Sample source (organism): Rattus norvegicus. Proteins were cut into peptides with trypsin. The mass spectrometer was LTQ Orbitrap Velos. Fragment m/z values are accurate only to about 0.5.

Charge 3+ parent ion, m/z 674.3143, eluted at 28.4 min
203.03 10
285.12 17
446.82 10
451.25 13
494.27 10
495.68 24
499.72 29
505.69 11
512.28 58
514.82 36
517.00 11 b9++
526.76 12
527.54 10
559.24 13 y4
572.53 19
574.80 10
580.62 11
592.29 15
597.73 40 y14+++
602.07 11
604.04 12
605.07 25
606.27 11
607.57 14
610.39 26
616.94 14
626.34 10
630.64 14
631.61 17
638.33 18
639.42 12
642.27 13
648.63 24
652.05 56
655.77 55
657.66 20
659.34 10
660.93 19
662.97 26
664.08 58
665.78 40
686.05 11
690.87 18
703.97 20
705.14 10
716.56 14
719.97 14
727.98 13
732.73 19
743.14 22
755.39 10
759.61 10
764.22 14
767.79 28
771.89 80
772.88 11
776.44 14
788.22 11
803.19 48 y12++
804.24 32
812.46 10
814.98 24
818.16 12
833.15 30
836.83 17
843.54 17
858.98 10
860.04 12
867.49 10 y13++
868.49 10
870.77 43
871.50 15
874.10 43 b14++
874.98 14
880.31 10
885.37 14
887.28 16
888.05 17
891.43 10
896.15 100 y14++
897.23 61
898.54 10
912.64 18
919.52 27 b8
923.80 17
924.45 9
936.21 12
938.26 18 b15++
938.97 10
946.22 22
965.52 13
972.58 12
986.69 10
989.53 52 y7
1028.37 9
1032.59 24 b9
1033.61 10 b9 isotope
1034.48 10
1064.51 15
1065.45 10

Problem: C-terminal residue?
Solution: Lysine, i.e. K.

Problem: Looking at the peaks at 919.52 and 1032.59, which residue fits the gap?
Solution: A difference of 113.07 is observed; it matches leucine or isoleucine (L/I), residue mass 113.08.

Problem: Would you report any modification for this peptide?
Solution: Yes, this peptide has carbamidomethylation on C6.

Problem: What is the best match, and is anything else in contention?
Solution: MVGEKC[+57.0215]DVLWEDFHQK
Posterior probability: 98%

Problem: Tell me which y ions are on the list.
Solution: y4, y7, y12, y13 and y14.

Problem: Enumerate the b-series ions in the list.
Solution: b8, b9, b14 and b15.

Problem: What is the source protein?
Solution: Amphiphysin (Amph, O08838), residues 97 to 112.

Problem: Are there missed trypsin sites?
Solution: Yes; the enzyme missed 1, after K5.